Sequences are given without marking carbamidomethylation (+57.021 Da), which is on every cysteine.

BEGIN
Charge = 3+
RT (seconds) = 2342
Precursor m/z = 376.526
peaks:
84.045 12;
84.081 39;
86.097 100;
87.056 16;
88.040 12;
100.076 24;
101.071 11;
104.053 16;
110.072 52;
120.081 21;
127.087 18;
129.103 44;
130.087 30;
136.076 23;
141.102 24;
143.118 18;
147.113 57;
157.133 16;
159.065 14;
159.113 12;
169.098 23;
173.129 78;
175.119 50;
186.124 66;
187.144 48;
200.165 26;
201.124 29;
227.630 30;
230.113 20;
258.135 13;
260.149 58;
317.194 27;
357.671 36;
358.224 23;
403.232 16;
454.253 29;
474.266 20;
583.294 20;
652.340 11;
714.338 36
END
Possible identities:
  NVSIMEHAAR (confidence 0.99)
PTMs: none
Calculated mass: 1126.5553 Da
Peak annotations:
84.045 immonium E-H2O
86.097 immonium L/I
87.056 a1
104.053 immonium M
110.072 immonium H
175.119 y1
186.124 a2
227.630 y4++
317.194 y3
357.671 y6++
454.253 y4
583.294 y5
714.338 y6

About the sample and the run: Species in the dataset: Caenorhabditis elegans and Homo sapiens. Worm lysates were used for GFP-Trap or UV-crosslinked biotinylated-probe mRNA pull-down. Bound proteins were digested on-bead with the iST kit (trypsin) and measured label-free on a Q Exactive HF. Protease for the digest: trypsin. Setup: Q Exactive HF, HCD.